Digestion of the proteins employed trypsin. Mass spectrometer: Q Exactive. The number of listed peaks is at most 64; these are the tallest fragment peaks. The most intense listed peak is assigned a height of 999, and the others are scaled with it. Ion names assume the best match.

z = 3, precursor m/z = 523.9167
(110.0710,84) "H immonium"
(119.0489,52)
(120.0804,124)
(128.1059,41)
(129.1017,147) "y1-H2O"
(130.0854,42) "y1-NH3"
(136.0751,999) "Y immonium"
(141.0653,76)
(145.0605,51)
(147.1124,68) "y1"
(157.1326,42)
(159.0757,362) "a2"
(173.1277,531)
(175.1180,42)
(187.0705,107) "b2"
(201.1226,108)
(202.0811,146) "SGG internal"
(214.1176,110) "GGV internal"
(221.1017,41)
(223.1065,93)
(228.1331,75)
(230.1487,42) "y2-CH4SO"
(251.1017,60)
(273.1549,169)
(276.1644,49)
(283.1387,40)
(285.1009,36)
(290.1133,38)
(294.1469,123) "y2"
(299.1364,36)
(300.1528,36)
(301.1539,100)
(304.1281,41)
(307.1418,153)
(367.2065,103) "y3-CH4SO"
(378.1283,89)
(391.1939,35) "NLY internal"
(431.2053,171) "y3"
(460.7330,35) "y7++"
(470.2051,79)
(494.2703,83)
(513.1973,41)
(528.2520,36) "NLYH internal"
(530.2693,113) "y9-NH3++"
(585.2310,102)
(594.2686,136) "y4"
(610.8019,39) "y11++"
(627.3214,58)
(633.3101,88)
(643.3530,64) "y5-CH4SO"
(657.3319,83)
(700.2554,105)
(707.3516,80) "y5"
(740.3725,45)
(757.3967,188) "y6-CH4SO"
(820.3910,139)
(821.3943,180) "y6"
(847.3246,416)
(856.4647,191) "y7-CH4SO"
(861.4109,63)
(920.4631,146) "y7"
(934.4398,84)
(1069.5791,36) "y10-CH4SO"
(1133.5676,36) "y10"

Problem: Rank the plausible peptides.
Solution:
#1 DAYSGGVVNLYHM(ox)K, probability 99%

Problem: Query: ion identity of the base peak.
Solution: Ion: Y immonium. m/z: 136.0751. Corresponds to the immonium ion of tyrosine.

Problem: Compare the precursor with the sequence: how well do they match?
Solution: The calculated m/z comes out at 523.9171, for an error of -0.7 ppm.

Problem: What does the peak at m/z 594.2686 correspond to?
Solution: Assignment for m/z 594.2686: y4, i.e. the last 4 residues (YHMK), charge 1+.

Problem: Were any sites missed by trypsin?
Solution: No, none.